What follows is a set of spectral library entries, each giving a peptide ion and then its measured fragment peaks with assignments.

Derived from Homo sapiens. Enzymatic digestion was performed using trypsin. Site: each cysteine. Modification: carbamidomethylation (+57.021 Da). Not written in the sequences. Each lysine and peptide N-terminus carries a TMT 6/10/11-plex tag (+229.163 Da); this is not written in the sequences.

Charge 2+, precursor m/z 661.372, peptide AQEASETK
productMz:103.1000, rel:41
productMz:112.9848, rel:43
productMz:131.2385, rel:35
productMz:163.0476, rel:45
productMz:175.1181, rel:42
productMz:176.1581, rel:44
productMz:180.7016, rel:43
productMz:186.1526, rel:54
productMz:230.1704, rel:999, label:whole tag
productMz:232.3448, rel:41
productMz:248.1805, rel:47
productMz:254.7984, rel:45
productMz:273.2120, rel:164, label:a1
productMz:301.2072, rel:276, label:b1
productMz:352.9229, rel:54
productMz:376.2751, rel:213, label:y1
productMz:396.3111, rel:46
productMz:401.2702, rel:55, label:a2
productMz:429.2675, rel:165, label:b2
productMz:477.3244, rel:218, label:y2
productMz:530.3123, rel:73, label:a3
productMz:558.3074, rel:249, label:b3
productMz:579.3997, rel:48
productMz:590.2811, rel:84
productMz:594.8184, rel:48
productMz:629.3451, rel:204, label:b4
productMz:693.3979, rel:223, label:y4
productMz:698.3640, rel:45, label:b5-H2O
productMz:716.3765, rel:81, label:b5
productMz:764.4374, rel:213, label:y5
productMz:773.2327, rel:44
productMz:893.4810, rel:74, label:y6
productMz:938.8251, rel:51
productMz:1021.5355, rel:86, label:y7
productMz:1092.5674, rel:77
productMz:1163.6041, rel:86
productMz:1164.6132, rel:266
productMz:1166.6239, rel:222
Match probability: 99%

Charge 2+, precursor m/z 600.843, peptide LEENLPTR
productMz:102.0558, rel:22, label:imm. E
productMz:110.0716, rel:58
productMz:112.0872, rel:93, label:imm. R-NH3
productMz:115.0869, rel:32
productMz:116.0710, rel:86
productMz:144.0775, rel:20
productMz:158.0924, rel:134, label:y1-NH3
productMz:171.1131, rel:104, label:PT-CO internal
productMz:175.1188, rel:624, label:y1
productMz:176.1608, rel:22
productMz:181.0977, rel:31, label:PT-H2O internal
productMz:182.4040, rel:17
productMz:186.1533, rel:30
productMz:188.1599, rel:55
productMz:198.1237, rel:26
productMz:199.1077, rel:142, label:PT internal
productMz:216.1345, rel:92
productMz:226.0945, rel:17
productMz:230.1703, rel:703, label:whole tag
productMz:241.1296, rel:20
productMz:255.1473, rel:18
productMz:259.0920, rel:30, label:EE internal
productMz:259.1399, rel:138, label:y2-NH3
productMz:269.1248, rel:18
productMz:276.1666, rel:30, label:y2
productMz:312.1627, rel:27
productMz:313.1873, rel:64
productMz:315.2595, rel:175, label:a1
productMz:329.1929, rel:25
productMz:338.1833, rel:37
productMz:343.2540, rel:240, label:b1
productMz:355.1264, rel:37
productMz:356.1927, rel:474, label:y3-NH3
productMz:356.2337, rel:28
productMz:373.1388, rel:33
productMz:373.2189, rel:213, label:y3
productMz:428.2668, rel:51
productMz:444.3019, rel:60, label:a2
productMz:469.2769, rel:27, label:y4-NH3
productMz:472.2963, rel:203, label:b2
productMz:486.2292, rel:19
productMz:486.3030, rel:137, label:y4
productMz:541.2302, rel:18
productMz:569.8204, rel:23
productMz:573.3481, rel:117, label:a3
productMz:578.8279, rel:24
productMz:583.3259, rel:127, label:b3-H2O
productMz:618.3683, rel:18
productMz:653.3192, rel:20
productMz:670.3611, rel:22
productMz:687.3842, rel:170, label:a4
productMz:711.3764, rel:24, label:y6-H2O
productMz:715.3823, rel:999, label:b4
productMz:729.3873, rel:196, label:y6
productMz:773.3920, rel:24
productMz:800.4722, rel:266, label:a5
productMz:828.4664, rel:402, label:b5
productMz:858.4317, rel:204, label:y7
productMz:889.8215, rel:20
productMz:971.5155, rel:125
productMz:998.5656, rel:23
productMz:1025.5302, rel:82
productMz:1028.5311, rel:91
productMz:1042.5529, rel:290
Match probability: 95%

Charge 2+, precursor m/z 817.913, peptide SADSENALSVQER
productMz:102.7687, rel:64
productMz:116.0709, rel:114
productMz:158.0921, rel:139, label:y1-NH3
productMz:175.1188, rel:999, label:y1
productMz:230.1701, rel:859, label:whole tag
productMz:289.2086, rel:115, label:a1
productMz:317.2012, rel:273, label:b1
productMz:353.1827, rel:102
productMz:360.2440, rel:125, label:a2
productMz:388.2433, rel:126, label:b2
productMz:388.8669, rel:86
productMz:441.3039, rel:69
productMz:503.2657, rel:898, label:b3
productMz:548.3251, rel:78
productMz:590.2986, rel:98, label:b4
productMz:604.3208, rel:81
productMz:719.3395, rel:290, label:b5
productMz:833.3843, rel:498, label:b6
productMz:904.4200, rel:742, label:b7
productMz:916.4876, rel:323, label:y8
productMz:1017.5078, rel:309, label:b8
productMz:1086.5244, rel:156, label:b9-H2O
productMz:1104.5320, rel:144, label:b9
productMz:1132.5631, rel:796, label:y10
productMz:1263.6520, rel:100
productMz:1381.7180, rel:96
productMz:1405.6558, rel:90
productMz:1462.6632, rel:96
productMz:1476.6924, rel:343
productMz:1479.7079, rel:307
productMz:1480.7319, rel:260
productMz:1482.7313, rel:93
Match probability: 99%

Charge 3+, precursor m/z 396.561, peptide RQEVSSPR
productMz:101.0715, rel:80, label:imm. Q
productMz:102.0554, rel:268, label:imm. E
productMz:110.0716, rel:94
productMz:112.0873, rel:220, label:imm. R-NH3
productMz:115.0870, rel:166
productMz:116.0710, rel:122
productMz:140.0817, rel:146
productMz:147.0766, rel:63
productMz:158.0925, rel:195, label:y1-NH3
productMz:175.1190, rel:496, label:y1
productMz:179.6418, rel:41
productMz:183.1131, rel:68
productMz:193.6395, rel:154, label:b1 2+
productMz:202.1524, rel:57
productMz:212.1396, rel:81
productMz:230.1699, rel:184, label:whole tag
productMz:241.0825, rel:55
productMz:243.6713, rel:139
productMz:247.1977, rel:68
productMz:249.1556, rel:83, label:b2-NH3 2+
productMz:255.1450, rel:640, label:y2-NH3
productMz:257.6686, rel:78, label:b2 2+
productMz:272.1719, rel:253, label:y2
productMz:308.1924, rel:322
productMz:317.2032, rel:46
productMz:322.1898, rel:329, label:b3 2+
productMz:327.2231, rel:38
productMz:331.6941, rel:53
productMz:344.2126, rel:42
productMz:344.2497, rel:238
productMz:357.7259, rel:67
productMz:359.2042, rel:193, label:y3
productMz:369.2450, rel:250
productMz:371.7242, rel:58, label:b4 2+
productMz:376.2766, rel:43
productMz:386.2709, rel:176, label:b1
productMz:398.2138, rel:40
productMz:401.2436, rel:111
productMz:406.2347, rel:99, label:b5-H2O 2+
productMz:415.2397, rel:227, label:b5 2+
productMz:428.2262, rel:69, label:y4-H2O
productMz:443.7520, rel:67
productMz:444.7589, rel:389
productMz:446.2358, rel:999, label:y4
productMz:449.7510, rel:111, label:b6-H2O 2+
productMz:458.7560, rel:229, label:b6 2+
productMz:469.3099, rel:103
productMz:471.2424, rel:53
productMz:480.2770, rel:51
productMz:490.2575, rel:53
productMz:497.3035, rel:437, label:b2-NH3
productMz:507.2719, rel:59
productMz:545.3046, rel:366, label:y5
productMz:598.3523, rel:143
productMz:609.3209, rel:78
productMz:626.3462, rel:451, label:b3-NH3
productMz:634.3013, rel:44
productMz:643.3713, rel:46, label:b3
productMz:656.3359, rel:68, label:y6-H2O
productMz:674.3467, rel:121, label:y6
productMz:725.4163, rel:56, label:b4-NH3
productMz:802.4058, rel:126, label:y7
productMz:870.4997, rel:59
productMz:1029.5471, rel:70
Match probability: 99%

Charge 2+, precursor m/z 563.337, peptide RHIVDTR
productMz:112.0871, rel:32, label:imm. R-NH3
productMz:144.0766, rel:21
productMz:150.1105, rel:22
productMz:150.5042, rel:17
productMz:175.1192, rel:150, label:y1
productMz:176.0954, rel:36
productMz:187.1121, rel:27
productMz:190.1115, rel:125
productMz:205.1226, rel:100
productMz:214.1324, rel:20
productMz:230.1703, rel:213, label:whole tag
productMz:232.1409, rel:84
productMz:243.3492, rel:18
productMz:257.1515, rel:23
productMz:259.1397, rel:24, label:y2-NH3
productMz:276.1666, rel:999, label:y2
productMz:284.1808, rel:33
productMz:344.2487, rel:128
productMz:369.2448, rel:23
productMz:386.2726, rel:70, label:b1
productMz:506.3066, rel:86, label:b2-NH3
productMz:619.3878, rel:35, label:b3-NH3
productMz:735.4765, rel:32, label:b4
productMz:778.5276, rel:70
productMz:830.5283, rel:22
productMz:833.4769, rel:123, label:b5-NH3
productMz:850.5118, rel:329, label:b5
Match probability: 95%